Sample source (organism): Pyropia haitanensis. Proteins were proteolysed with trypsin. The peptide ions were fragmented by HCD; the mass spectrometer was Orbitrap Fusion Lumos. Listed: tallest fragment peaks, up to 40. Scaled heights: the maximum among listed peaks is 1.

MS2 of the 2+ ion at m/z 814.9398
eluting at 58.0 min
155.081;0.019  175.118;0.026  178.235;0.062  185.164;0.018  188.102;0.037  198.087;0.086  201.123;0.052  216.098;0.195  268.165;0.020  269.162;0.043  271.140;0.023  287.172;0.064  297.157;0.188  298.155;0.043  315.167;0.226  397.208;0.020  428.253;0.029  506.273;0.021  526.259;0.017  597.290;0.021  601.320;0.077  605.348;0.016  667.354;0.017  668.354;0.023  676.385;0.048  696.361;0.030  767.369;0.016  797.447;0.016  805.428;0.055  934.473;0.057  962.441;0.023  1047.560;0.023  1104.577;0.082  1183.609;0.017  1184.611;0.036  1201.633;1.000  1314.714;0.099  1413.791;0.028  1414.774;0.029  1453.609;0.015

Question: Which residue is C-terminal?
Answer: R (arginine).

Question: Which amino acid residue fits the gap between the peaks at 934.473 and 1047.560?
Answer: Subtraction gives 113.087, which matches the residue mass of leucine or isoleucine (L/I) (113.084).

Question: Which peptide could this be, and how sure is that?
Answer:
1. NTVIPGLEEAVLSMR (99%)

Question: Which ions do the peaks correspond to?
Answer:
1201.633 y11
315.167 b3
216.098 b2
297.157 b3-H2O
1314.714 y12
198.087 b2-H2O
1104.577 y10
601.320 y11 2+
287.172 a3
934.473 y8
805.428 y7
201.123 internal TV
676.385 y6
188.102 a2
1184.611 y11-NH3
428.253 b4
1413.791 y13
175.118 y1
1047.560 y9
597.290 internal PGLEEA
506.273 y4
268.165 internal IPG
397.208 internal PGLE
155.081 internal PG
1183.609 y11-H2O
605.348 y5

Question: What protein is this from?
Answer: Uncharacterized protein (I4F81_008503, A0ACC3C730, Pyropia yezoensis), residues 136 to 150.

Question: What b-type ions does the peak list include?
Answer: b2, b3 and b4.

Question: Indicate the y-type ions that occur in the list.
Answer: y1, y4, y5, y6, y7, y8, y9, y10, y11, y12 and y13.

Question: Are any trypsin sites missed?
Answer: It has none.